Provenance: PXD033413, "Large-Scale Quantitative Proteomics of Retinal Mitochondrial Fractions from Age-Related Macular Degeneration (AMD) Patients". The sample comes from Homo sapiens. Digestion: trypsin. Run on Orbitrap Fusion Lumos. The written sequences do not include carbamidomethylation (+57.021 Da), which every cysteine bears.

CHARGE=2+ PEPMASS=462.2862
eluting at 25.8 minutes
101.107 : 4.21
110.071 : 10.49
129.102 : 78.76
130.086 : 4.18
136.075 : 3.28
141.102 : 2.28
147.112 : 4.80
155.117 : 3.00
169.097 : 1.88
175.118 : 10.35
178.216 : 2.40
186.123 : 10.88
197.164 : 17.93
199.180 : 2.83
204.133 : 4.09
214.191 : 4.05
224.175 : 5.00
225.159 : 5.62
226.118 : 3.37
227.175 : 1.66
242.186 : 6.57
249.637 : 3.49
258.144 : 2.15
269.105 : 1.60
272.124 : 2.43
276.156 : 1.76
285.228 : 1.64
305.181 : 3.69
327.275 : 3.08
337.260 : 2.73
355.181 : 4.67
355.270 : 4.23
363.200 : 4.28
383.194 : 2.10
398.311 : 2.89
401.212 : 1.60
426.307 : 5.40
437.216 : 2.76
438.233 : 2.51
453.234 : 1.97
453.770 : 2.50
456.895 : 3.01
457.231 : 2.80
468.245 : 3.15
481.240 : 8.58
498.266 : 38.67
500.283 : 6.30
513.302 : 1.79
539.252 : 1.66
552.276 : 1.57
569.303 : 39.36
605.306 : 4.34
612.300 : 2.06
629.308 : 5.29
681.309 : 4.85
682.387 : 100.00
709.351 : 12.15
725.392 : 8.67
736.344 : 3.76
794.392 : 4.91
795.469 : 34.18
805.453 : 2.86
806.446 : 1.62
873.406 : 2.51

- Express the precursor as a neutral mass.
  Evaluating 2 × (m/z − 1.00728) gives 922.558 Da.

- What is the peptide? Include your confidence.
  KLIPNPNK (98%)

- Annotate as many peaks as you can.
  147.112: y1 | 569.303: y5 | 682.387: y6 | 795.469: y7 | 242.186: b2 | 355.270: b3 | 129.102: y1-H2O | 130.086: y1-NH3 | 552.276: y5-NH3 | 224.175: b2-H2O | 225.159: b2-NH3 | 337.260: b3-H2O | 101.107: a1 | 214.191: a2 | 327.275: a3 | 453.770: p-NH3++ | 199.180: int. LI-CO | 227.175: int. LI
Likely co-fragmented peptide: KGDVLHMHYTGK (3+, m/z 462.57): 186.123: b2 | 204.133: y2 | 305.181: y3 | 468.245: y4 | 513.302: b5 | 605.306: y5 | 736.344: y6 | 873.406: y7